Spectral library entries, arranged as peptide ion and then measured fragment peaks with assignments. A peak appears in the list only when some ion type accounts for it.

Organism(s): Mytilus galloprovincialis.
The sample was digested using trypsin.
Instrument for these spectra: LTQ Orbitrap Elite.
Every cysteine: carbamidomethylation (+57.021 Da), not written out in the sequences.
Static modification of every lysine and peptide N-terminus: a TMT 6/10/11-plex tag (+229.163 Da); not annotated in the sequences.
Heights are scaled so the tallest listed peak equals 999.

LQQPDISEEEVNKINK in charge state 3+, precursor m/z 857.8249
101.071 (45) "Q immonium"
102.055 (38) "E immonium"
230.170 (999) "cleaved tag"
315.259 (143) "a1"
343.255 (282) "b1"
376.276 (170) "y1"
443.317 (61) "a2"
471.313 (453) "b2"
490.319 (164) "y2"
571.377 (212) "a3"
599.372 (475) "b3"
603.403 (174) "y3"
811.452 (371) "b5"
924.536 (144) "b6"
960.661 (76) "y4"
1011.564 (44) "b7"
1074.700 (202) "y5"
1140.606 (50) "b8"
1269.642 (59) "b9"
1302.814 (125) "y7"
1398.688 (187) "b10"
1497.753 (41) "b11"
Conf.: 99%

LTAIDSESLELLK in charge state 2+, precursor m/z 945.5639
230.170 (999) "cleaved tag"
315.260 (286) "a1"
376.278 (829) "y1"
489.362 (395) "y2"
515.338 (487) "b3"
743.453 (768) "b5"
959.529 (552) "b7"
1288.687 (644) "b10"
1401.765 (490) "b11"
Conf.: 99%

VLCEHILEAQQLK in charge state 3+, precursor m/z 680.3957
102.055 (58) "E immonium"
110.071 (805) "H immonium"
133.043 (56) "C(cam) immonium"
230.170 (356) "cleaved tag"
376.276 (240) "y1"
442.323 (123) "b2"
489.359 (189) "y2"
574.356 (74) "a3"
600.390 (59) "y3-NH3"
602.351 (171) "b3"
617.417 (118) "y3"
703.399 (190) "a4"
731.395 (999) "b4"
816.515 (77) "y5"
840.456 (96) "a5"
868.451 (203) "b5"
928.528 (51) "y6-NH3"
945.555 (174) "y6"
1058.636 (123) "y7"
Conf.: 99%

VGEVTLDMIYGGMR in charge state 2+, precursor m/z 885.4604
136.076 (108) "Y immonium"
175.118 (146) "y1"
230.170 (920) "cleaved tag"
301.243 (218) "a1"
329.239 (118) "b1"
330.167 (139) "int. EVT"
487.309 (140) "a3"
515.304 (383) "b3"
566.239 (165) "y5-NH3"
614.370 (237) "b4"
715.421 (127) "b5"
827.393 (971) "y7"
942.411 (162) "y8"
943.529 (999) "b7"
1074.565 (350) "b8"
1156.544 (181) "y10"
1157.537 (184) "y10+i"
1255.619 (148) "y11"
1384.650 (116) "y12"
1441.688 (783) "y13"
Conf.: 99%